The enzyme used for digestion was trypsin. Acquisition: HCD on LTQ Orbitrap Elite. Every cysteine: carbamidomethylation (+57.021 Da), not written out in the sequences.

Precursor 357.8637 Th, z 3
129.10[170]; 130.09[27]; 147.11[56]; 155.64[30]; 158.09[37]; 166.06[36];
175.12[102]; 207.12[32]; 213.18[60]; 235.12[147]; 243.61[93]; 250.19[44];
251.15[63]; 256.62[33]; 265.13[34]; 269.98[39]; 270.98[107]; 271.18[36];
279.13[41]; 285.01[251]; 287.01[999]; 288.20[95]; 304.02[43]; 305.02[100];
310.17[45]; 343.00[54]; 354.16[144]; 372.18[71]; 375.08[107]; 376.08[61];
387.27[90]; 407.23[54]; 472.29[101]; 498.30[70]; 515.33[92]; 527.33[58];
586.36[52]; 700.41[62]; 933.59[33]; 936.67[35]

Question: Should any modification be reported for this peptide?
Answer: Negative.

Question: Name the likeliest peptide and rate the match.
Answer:
  HPHNAQVLR 0.99

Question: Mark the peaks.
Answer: y1 +R 175.12, y2 +L 288.20, y3 +V 387.27, y4 +Q 515.33, y5 +A 586.36, y6 +N 700.41, b2 +HP 235.12, b3 +H 372.18, b4++ +N 243.61, b5++ +A 279.13, y1-NH3 158.09, y2-NH3 271.18, y4-NH3 498.30, b3-H2O 354.16, a2 207.12

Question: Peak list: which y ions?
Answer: y1, y2, y3, y4, y5 and y6.